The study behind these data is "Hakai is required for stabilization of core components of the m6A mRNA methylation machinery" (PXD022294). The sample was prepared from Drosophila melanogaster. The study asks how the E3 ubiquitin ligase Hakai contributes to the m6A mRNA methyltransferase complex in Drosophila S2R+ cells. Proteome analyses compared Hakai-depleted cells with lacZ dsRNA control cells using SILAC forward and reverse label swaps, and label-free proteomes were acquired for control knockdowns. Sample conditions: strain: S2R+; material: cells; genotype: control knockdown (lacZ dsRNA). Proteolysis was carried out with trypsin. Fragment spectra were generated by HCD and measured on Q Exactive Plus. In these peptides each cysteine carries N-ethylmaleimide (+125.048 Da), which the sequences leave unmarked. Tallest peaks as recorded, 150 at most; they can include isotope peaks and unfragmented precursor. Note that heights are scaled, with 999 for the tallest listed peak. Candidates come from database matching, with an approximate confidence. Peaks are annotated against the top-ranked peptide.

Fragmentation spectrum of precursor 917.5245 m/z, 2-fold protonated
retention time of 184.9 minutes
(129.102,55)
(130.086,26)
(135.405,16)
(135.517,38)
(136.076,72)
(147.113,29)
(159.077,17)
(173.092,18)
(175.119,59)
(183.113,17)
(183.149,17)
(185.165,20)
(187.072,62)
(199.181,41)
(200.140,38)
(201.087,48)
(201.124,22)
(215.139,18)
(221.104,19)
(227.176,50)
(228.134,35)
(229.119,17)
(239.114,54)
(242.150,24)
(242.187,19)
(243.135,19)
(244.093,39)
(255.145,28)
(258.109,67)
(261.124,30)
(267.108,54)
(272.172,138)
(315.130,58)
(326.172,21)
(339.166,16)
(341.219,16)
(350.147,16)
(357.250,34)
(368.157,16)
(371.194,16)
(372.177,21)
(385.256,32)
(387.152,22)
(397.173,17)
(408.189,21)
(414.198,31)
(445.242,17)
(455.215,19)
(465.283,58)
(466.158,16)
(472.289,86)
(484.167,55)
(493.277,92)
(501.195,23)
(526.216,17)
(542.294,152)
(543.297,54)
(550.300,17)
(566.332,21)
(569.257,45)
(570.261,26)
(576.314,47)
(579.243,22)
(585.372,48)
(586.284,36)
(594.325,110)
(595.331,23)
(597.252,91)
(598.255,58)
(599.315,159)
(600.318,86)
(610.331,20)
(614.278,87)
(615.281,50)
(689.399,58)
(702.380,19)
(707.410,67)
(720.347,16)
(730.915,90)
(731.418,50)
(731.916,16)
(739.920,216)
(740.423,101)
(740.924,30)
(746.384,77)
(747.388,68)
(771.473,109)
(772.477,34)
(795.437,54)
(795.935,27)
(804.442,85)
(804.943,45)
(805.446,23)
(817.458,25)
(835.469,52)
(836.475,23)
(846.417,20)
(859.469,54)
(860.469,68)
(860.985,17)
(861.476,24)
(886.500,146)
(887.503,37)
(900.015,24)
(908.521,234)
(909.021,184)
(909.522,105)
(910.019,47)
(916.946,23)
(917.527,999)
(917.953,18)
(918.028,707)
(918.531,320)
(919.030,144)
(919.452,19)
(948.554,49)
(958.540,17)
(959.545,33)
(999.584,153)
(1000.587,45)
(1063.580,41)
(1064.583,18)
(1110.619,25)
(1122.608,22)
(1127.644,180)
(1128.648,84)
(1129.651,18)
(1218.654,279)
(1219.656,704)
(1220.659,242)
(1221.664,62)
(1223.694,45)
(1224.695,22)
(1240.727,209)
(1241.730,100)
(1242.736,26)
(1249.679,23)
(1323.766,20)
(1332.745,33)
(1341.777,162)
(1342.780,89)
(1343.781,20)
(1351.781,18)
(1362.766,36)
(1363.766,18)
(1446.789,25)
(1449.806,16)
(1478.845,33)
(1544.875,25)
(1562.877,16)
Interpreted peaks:
* 917.527 = prec 2+
* 918.028 = prec 2+ isotope
* 918.531 = prec 2+ 2nd isotope
* 908.521 = prec-H2O 2+
* 739.920 = y13 2+
* 1240.727 = y11
* 909.021 = prec-H2O 2+ isotope
* 1127.644 = y10
* 1341.777 = y12
* 999.584 = y9
* 886.500 = y8
* 919.030 = prec 2+ 3rd isotope
* 272.172 = y2
* 594.325 = b5
* 771.473 = y7
* 909.522 = prec-H2O 2+ 2nd isotope
* 740.423 = y13 2+ isotope
* 1241.730 = y11 isotope
* 493.277 = b4
* 730.915 = y13-H2O 2+
* 1342.780 = y12 isotope
* 472.289 = y4
* 804.442 = y14 2+
* 1128.648 = y10 isotope
* 707.410 = b6
* 175.119 = y1
* 689.399 = b6-H2O
* 465.283 = a4
* 267.108 = int EH
* 239.114 = int HT
* 795.437 = y14-H2O 2+
* 835.469 = b7
* 227.176 = b2
* 731.418 = y13-H2O 2+ isotope
* 948.554 = b8
* 585.372 = y5
* 910.019 = prec-H2O 2+ 3rd isotope
* 576.314 = b5-H2O
* 804.943 = y14 2+ isotope
* 1223.694 = y11-NH3
* 1000.587 = y9 isotope
* 1063.580 = b9
* 199.181 = a2
* 887.503 = y8 isotope
* 1362.766 = b12
* 772.477 = y7 isotope
* 1478.845 = y13
* 385.256 = y3
* 740.924 = y13 2+ 2nd isotope
* 255.145 = y2-NH3
* 795.935 = y14-H2O 2+ isotope
* 1242.736 = y11 2nd isotope
* 817.458 = b7-H2O
* 1544.875 = b14-H2O
* 1110.619 = y10-NH3
* 242.150 = int LQ
* 595.331 = b5 isotope
* 836.475 = b7 isotope
* 805.446 = y14 2+ 2nd isotope
* 1249.679 = b11
* 201.124 = int IS
* 1224.695 = y11-NH3 isotope
* 566.332 = a5
* 1323.766 = y12-H2O
* 1343.781 = y12 2nd isotope
* 243.135 = int LE
* 221.104 = int HT-H2O
* 1129.651 = y10 2nd isotope
* 1363.766 = b12 isotope
* 215.139 = int TL
* 1064.583 = b9 isotope
* 183.113 = int IS-H2O
* 229.119 = int LD
* 860.985 = y15 2+
* 368.157 = int EHT
* 1449.806 = b13
* 1562.877 = b14
* 350.147 = int EHT-H2O
* 731.916 = y13-H2O 2+ 2nd isotope
Putative IDs: {"LLEHTLQLDSVISLPR": "99%"}
Molecular formula: C82H140N22O25 | Matched intensity: 63% | Cleavages seen: 14 of 15 | Precursor neutral mass: 1833.034 Da
Likely co-fragmented peptide: GEAENIPYVLFGPPGSGK (2+, m/z 916.47): y1 147.113, b2 187.072, b3 258.109, b4 387.152, y5 445.242, b5 501.195, y6 542.294, y7 599.315, b6 614.278, y8 746.384, y9 859.469, y10 958.540, y12 1218.654